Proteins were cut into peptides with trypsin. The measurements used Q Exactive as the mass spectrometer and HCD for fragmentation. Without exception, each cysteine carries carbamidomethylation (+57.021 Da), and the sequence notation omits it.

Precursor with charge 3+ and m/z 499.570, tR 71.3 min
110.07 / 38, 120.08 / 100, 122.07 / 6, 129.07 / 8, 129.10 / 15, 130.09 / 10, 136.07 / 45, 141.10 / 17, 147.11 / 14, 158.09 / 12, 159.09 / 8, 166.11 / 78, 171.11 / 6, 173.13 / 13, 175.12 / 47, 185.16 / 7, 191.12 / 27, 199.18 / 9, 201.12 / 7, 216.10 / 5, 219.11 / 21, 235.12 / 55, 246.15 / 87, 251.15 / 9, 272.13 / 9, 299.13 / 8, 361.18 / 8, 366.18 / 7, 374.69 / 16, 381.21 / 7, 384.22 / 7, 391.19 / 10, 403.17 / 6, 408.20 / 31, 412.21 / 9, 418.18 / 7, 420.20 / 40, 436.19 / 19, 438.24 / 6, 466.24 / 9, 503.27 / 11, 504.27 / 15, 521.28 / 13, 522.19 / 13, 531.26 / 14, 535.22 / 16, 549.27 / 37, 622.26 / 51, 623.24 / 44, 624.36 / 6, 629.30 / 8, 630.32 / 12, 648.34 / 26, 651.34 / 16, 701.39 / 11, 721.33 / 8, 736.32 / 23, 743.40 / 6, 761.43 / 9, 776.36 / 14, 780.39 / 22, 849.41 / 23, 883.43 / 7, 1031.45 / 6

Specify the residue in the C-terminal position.
Arginine [R].

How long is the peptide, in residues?
Its length is 12 residues.

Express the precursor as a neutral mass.
1495.688 Da [(m/z − 1.00728) × 3].

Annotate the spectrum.
y(1) +R at 175.12; y(3) +MN at 420.20; y(4) +D at 535.22; y(5) +S at 622.26; y(6) +V at 721.33; y(8) +YF at 1031.45; b(2) +TN at 216.10; b(4) +LH at 466.24; b(5) +Y at 629.30; b(6) +F at 776.36; y(1)-NH3 at 158.09; y(2)-NH3 at 272.13; y(3)-NH3 at 403.17; a(4) at 438.24; H immonium at 110.07; F immonium at 120.08; Y immonium at 136.07

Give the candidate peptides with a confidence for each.
TNLHYFVSDMNR (0.99)

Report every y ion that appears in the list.
y1, y3, y4, y5, y6 and y8.

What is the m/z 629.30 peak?
The ion at m/z 629.30 is b(5), corresponding to the first 5 residues (TNLHY), charge 1+.

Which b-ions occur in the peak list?
b2, b4, b5 and b6.

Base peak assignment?
The m/z 120.08 peak is F immonium, meaning the immonium ion of phenylalanine.